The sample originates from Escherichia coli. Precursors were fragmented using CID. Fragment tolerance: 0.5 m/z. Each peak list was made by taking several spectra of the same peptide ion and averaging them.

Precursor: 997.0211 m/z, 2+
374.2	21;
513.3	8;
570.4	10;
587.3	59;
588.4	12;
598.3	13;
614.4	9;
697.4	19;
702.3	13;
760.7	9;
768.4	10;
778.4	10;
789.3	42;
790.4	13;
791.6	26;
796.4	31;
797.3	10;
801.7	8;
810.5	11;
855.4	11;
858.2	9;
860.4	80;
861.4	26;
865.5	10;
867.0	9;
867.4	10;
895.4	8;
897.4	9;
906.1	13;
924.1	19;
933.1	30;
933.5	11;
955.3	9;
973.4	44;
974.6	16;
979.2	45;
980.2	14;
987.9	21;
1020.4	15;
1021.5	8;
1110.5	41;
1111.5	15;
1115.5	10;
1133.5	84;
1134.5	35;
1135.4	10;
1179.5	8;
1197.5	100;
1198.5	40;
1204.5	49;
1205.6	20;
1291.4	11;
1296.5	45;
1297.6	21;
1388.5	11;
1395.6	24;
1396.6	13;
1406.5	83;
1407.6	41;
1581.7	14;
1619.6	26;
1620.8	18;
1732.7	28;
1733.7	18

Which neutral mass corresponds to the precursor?
M = (m/z − 1.00728) × 2 = 1992.028 Da.

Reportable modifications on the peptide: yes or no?
Yes. To report: cyclisation to pyroglutamate on Q1.

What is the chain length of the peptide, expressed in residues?
20 residues in total.

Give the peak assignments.
- y(4), 374.2
- y(6) +NV, 587.3
- y(7) +D, 702.3
- y(8) +S, 789.3
- y(9) +A, 860.4
- y(10) +I, 973.4
- y(11) +H, 1110.5
- y(12) +S, 1197.5
- y(13) +V, 1296.5
- y(14) +V, 1395.6
- y(16) +GE, 1581.7
- y(16)++, 791.6
- y(18)++ +TK, 906.1
- b(6), 598.3
- b(7) +V, 697.4
- b(8) +V, 796.4
- b(10) +SH, 1020.4
- b(11) +I, 1133.5
- b(12) +A, 1204.5
- b(13) +S, 1291.4
- b(14) +D, 1406.5
- b(16) +NV, 1619.6
- b(16)++, 810.5
- b(17) +L, 1732.7
- b(17)++, 867.0
- b(18)++ +G, 895.4
- b(19)++ +G, 924.1
- y(12)-H2O, 1179.5
- b(8)-H2O, 778.4
- b(9)-H2O, 865.5
- b(11)-H2O, 1115.5
- b(14)-H2O, 1388.5
- a(8), 768.4
- a(9) or y(17)++, 855.4
- prec-H2O++, 987.9
- y(6) isotope, 588.4
- y(8) isotope, 790.4
- b(8) isotope, 797.3
- y(9) isotope, 861.4
- y(10) isotope, 974.6
- b(10) isotope, 1021.5
- y(11) isotope, 1111.5
- b(11) isotope, 1134.5
- y(12) isotope, 1198.5
- b(12) isotope, 1205.6
- y(13) isotope, 1297.6
- y(14) isotope, 1396.6
- b(14) isotope, 1407.6
- b(17) isotope, 1733.7

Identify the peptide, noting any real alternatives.
  Q[-17.0265]ATKGEVVSHIASDNVLGGK: secure, 99%

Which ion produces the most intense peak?
m/z 1197.5 is identified as y(12), representing the last 12 residues (SHIASDNVLGGK), charge 1+.